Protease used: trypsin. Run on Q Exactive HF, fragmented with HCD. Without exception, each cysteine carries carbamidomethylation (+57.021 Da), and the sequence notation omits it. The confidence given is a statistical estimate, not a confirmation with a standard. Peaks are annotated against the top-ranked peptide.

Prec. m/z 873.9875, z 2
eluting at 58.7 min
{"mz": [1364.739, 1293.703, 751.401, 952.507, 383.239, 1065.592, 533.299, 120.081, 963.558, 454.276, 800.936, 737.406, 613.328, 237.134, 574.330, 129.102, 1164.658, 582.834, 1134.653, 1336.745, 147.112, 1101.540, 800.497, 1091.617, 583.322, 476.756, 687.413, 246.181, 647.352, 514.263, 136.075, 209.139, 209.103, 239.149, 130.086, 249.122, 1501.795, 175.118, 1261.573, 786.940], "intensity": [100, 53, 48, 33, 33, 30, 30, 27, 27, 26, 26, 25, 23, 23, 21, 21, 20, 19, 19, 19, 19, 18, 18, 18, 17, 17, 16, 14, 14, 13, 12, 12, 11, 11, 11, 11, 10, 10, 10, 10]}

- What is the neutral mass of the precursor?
  It is 1745.960 Da, since (m/z − 1.00728) × 2 gives that value.

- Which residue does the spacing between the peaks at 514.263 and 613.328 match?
  Spacing 99.065 -> valine (V), residue mass 99.068.

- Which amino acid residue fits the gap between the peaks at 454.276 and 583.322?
  Between the peaks lies a gap of 129.046, matching glutamate (E), for which the residue mass is 129.043.

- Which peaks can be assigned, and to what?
  - y1-H2O, 129.102
- y1-NH3, 130.086
- y1, 147.112
- int AH, 209.103
- int HV-CO, 209.139
- int HV, 237.134
- b2-NH3, 239.149
- y2, 246.181
- y3, 383.239
- y4, 454.276
- b8++, 476.756
- b4, 514.263
- b9++, 533.299
- b10++, 582.834
- y5, 583.322
- b5, 613.328
- b11++, 647.352
- y13-H2O++, 737.406
- b13++, 751.401
- b14++, 800.936
- b8, 952.507
- b9, 1065.592
- y10, 1134.653
- b10, 1164.658
- b11, 1293.703
- a12, 1336.745
- b12, 1364.739
- b13, 1501.795

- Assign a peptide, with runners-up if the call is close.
  VREEVPLELVEAHVK - 99%
Likely interfering peptide: SDDPDQQYLILNTAR, charge 2, m/z 874.92; its peaks: y1 175.118, y5 574.330, y6 687.413, y7 800.497, y8 963.558, y9 1091.617